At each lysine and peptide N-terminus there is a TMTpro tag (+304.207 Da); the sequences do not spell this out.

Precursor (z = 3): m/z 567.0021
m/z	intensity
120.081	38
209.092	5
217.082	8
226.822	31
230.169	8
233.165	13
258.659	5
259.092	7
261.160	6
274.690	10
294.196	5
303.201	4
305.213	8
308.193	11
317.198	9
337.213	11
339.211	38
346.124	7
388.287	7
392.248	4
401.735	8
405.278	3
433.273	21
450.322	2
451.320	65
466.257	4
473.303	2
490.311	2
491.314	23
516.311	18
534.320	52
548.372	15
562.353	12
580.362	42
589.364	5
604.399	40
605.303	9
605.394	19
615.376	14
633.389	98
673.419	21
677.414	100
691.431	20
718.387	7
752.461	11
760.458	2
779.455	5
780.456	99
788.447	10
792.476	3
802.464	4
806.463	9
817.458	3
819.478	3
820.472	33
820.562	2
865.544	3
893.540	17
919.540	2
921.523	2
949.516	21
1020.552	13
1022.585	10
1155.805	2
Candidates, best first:
1. QTVFIEPEK	0.99
Mods: only the fixed ones; Calculated mass: 1697.9849 Da; Matched intensity: 65%; Protein: Endonuclease MutS2 (mutS, Q6MNH7); Residues whose order the peaks leave open: none
Peaks accounted for:
120.081 → F immonium
233.165 → internal FI-CO
261.160 → internal FI
305.213 → tag ion
339.211 → y3²⁺
405.278 → a1
433.273 → b1
451.320 → y1
516.311 → b2-H2O
534.320 → b2
562.353 → y2-H2O
580.362 → y2
605.394 → a3
615.376 → b3-H2O
633.389 → b3
677.414 → y3
752.461 → a4
780.456 → b4
788.447 → y4-H2O
806.463 → y4
865.544 → a5
893.540 → b5
919.540 → y5
1022.585 → b6

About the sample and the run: Species of origin: Bdellovibrio bacteriovorus HD100. The study measures the proteome of the predatory bacterium Bdellovibrio bacteriovorus HD100 across its whole predatory life cycle on Escherichia coli K-12 MG1655 prey, sampling from 15 min to 7 h after mixing, plus attack-phase predator and prey-only controls. Each biological replicate (five in total) was TMTpro 18-plex labelled with a pooled reference, then fractionated at high pH before LC-MS/MS. Cleavage enzyme: trypsin. Note that the instrument was Orbitrap Fusion Lumos.